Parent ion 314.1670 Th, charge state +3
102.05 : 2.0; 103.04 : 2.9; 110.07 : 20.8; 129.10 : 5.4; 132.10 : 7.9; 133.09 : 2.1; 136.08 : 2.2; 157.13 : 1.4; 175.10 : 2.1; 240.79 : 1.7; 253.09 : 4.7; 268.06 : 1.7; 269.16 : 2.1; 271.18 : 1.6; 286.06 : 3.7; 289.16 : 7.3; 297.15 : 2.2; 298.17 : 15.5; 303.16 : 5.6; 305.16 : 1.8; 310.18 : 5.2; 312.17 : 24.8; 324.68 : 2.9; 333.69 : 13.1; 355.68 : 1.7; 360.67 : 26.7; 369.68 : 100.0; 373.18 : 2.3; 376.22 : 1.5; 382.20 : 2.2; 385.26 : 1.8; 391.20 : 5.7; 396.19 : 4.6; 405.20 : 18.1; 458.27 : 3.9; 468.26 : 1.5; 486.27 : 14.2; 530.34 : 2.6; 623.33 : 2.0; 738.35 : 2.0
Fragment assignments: {"132.10": "y1+ +L", "373.18": "b3+ +ERS", "486.27": "b4+ +L", "623.33": "b5+ +H", "312.17": "b5++", "738.35": "b6+ +D", "369.68": "b6++", "405.20": "b7++ +A", "468.26": "b4-H2O+", "303.16": "b5-H2O++", "360.67": "b6-H2O++", "396.19": "b7-H2O++", "102.05": "a1+", "458.27": "a4+", "253.09": "int HD", "110.07": "Imm-H"}
Possible peptides:
- ERSLHDAL - 0.50
- ERSLHDAI - 0.30
- ERSIHDAL - 0.15
Precursor neutral mass: 939.479 Da

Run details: This one is from Homo sapiens. W6/32 immunoprecipitation of MHC class I from CHAPS lysates, TFA elution, split onto C18 Sep-Pak with 5/20/35/50% ACN or sequential elution, C18 desalting; nanoLC (EASY-nLC 1200, C18-AQ, 44 min) on Orbitrap Exploris 480 / Q Exactive, DDA. These peptides were analyzed without prior protease digestion. Fragmentation = HCD.